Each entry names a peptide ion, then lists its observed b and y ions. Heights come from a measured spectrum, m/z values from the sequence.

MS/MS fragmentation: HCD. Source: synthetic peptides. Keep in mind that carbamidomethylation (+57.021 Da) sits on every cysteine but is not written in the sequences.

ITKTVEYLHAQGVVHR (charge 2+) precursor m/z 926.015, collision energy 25
175.119 24 y1
312.178 15 y2
343.234 7 b3
411.246 18 y3
444.282 12 b4
543.350 14 b5
567.336 22 y5
672.393 17 b6
695.395 24 y6
704.378 8 y12++
754.902 32 y13++
766.432 48 y7
818.950 40 y14++
835.456 18 b7
869.473 20 y15++
903.491 100 y8
948.540 30 b8
1016.575 37 y9
1085.599 22 b9
1156.636 17 b10
1179.638 43 y10
1284.695 10 b11
1308.681 39 y11
1407.749 15 y12
1440.785 9 b13
1508.797 12 y13
1539.853 7 b14
1676.912 7 b15

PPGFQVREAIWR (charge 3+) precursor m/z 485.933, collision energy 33
175.119 5 y1
361.198 1 y2
529.299 2 y8++
545.319 2 y4
602.833 5 y9++
631.344 30 y10++
674.362 2 y5
679.870 100 y11++

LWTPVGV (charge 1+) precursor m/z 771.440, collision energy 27
274.176 4 y3
300.171 10 b2
371.229 100 y4
401.218 8 b3
472.277 29 y5
597.340 3 b5
654.361 2 b6

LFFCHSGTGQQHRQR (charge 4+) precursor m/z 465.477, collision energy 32
175.119 9 y1
261.160 7 b2
303.178 2 y2
431.217 32 y11+++
455.242 5 y7++
484.560 36 y12+++
505.766 2 y8++
533.583 44 y13+++
534.276 43 y9++
577.792 100 y10++
582.606 46 y14+++
646.322 86 y11++
726.337 47 y12++
799.871 6 y13++

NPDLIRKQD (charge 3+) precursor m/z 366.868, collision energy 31
134.045 45 y1
212.103 5 b2
262.103 12 y2
273.653 55 y4++
330.195 77 y5++
386.737 65 y6++
390.198 15 y3
444.251 100 y7++
492.777 75 y8++
546.299 40 y4
659.383 75 y5
772.468 48 y6
887.495 60 y7

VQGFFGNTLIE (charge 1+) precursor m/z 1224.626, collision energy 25
228.134 11 b2
285.156 12 b3
432.224 15 b4
579.293 22 b5
636.314 13 b6
646.341 33 y6
750.357 36 b7
793.409 32 y7
851.405 46 b8
964.489 96 b9
997.499 35 y9
1077.573 100 b10

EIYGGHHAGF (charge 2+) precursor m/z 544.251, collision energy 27
166.086 33 y1
223.108 10 y2
243.134 33 b2
294.145 3 y3
313.146 1 y6++
341.656 11 y7++
406.197 2 b3
423.188 75 y8++
431.204 14 y4
433.201 3 b8++
461.712 11 b9++
479.730 7 y9++
568.263 7 y5
625.284 13 y6
657.299 2 b6
682.306 57 y7
794.358 4 b7
845.369 100 y8
922.417 8 b9